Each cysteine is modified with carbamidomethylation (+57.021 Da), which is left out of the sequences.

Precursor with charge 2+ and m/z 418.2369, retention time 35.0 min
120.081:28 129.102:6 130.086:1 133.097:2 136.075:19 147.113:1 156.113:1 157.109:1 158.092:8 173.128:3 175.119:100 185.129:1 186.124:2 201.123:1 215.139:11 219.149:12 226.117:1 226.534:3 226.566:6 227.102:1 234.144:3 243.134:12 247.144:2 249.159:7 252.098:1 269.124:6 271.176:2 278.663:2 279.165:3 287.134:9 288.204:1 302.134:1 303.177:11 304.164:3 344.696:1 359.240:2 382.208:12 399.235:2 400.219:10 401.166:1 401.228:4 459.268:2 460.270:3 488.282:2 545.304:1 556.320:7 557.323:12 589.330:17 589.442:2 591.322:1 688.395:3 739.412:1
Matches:
  FVTEAIR (prob. 99%)
Modifications: none | Matched intensity: 52% | Bonds covered: 6 of 6 | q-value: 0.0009 | From protein: RND superfamily exporter (Ferpe_1943, H9UEP9) | Protein's organism: Fervidobacterium pennivorans | Neutral mass: 834.459 Da | Order not fixed by the main ion series: none
Annotation:
| m/z | ion |
|---|---|
| 175.119 | y1 |
| 120.081 | F immonium |
| 589.330 | y5 |
| 219.149 | a2 |
| 158.092 | y1-NH3 |
| 688.395 | y6 |
| 173.128 | internal-VT-CO |
| 247.144 | b2 |
| 271.176 | y2-NH3 |
| 359.240 | y3 |
| 488.282 | y4 |
| 288.204 | y2 |
| 157.109 | y1-H2O |
| 201.123 | internal-VT |
| 302.134 | internal-TEA |
| 185.129 | internal-AI |

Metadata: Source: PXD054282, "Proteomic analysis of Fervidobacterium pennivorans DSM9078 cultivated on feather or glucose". The specimen is from Fervidobacterium pennivorans DSM 9078. Protease: trypsin. Spectra were acquired on Orbitrap Exploris 480.